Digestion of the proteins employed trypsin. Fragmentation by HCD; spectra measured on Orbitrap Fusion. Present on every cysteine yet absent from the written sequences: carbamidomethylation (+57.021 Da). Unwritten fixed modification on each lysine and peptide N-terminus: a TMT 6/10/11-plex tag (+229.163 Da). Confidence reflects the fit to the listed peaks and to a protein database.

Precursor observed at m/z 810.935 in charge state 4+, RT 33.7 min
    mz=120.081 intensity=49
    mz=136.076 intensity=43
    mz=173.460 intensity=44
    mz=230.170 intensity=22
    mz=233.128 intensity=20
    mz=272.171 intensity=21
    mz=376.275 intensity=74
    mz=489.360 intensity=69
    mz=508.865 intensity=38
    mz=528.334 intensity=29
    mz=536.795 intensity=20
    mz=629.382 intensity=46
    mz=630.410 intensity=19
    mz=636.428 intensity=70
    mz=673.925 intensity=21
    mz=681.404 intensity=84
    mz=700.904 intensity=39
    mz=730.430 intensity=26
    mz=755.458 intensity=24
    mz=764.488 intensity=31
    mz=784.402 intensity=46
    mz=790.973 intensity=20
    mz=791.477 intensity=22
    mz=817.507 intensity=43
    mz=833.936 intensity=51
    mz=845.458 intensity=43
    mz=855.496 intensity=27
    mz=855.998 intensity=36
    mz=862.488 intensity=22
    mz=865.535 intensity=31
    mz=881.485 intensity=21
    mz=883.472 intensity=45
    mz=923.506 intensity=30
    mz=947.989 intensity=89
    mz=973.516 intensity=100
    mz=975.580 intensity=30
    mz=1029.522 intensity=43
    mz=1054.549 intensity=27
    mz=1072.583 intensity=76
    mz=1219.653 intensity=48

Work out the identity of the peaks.
120.081 -> imm F; 136.076 -> imm Y; 230.170 -> cleaved tag; 376.275 -> y1+; 489.360 -> y2+; 528.334 -> b3+; 629.382 -> b4+; 636.428 -> y3+; 730.430 -> b5+; 764.488 -> y4+; 845.458 -> b6+; 865.535 -> y5+; 881.485 -> y13++; 973.516 -> b7+; 975.580 -> y6-H2O+; 1072.583 -> b8+; 1219.653 -> b9+

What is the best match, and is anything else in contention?
GQLTTDQVFPYPSVLNEEQTQFLK - 0.99

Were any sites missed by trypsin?
No missed sites.